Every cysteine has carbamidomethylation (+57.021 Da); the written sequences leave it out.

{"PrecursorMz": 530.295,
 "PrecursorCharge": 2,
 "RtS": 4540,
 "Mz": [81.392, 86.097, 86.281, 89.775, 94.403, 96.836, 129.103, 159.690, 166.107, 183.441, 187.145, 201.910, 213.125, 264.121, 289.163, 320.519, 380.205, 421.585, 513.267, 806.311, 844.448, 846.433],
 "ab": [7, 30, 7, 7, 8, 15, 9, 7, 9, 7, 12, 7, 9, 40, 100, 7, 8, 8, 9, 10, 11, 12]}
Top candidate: KSEIAELNR (about even)
Peak assignments:
m/z 86.097: imm L/I
m/z 289.163: y2
m/z 844.448: y7

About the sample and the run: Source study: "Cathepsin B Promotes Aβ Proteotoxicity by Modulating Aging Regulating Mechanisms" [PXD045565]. The sample material stems from Caenorhabditis elegans. The sample: material: whole worm protein extract; extract: anti-Cy5 immunoprecipitation of probe-labelled proteins, gel band 20-70 kDa. Enzymatic digestion was performed using trypsin. Mass spectrometer: Q Exactive. Fragmentation method: HCD.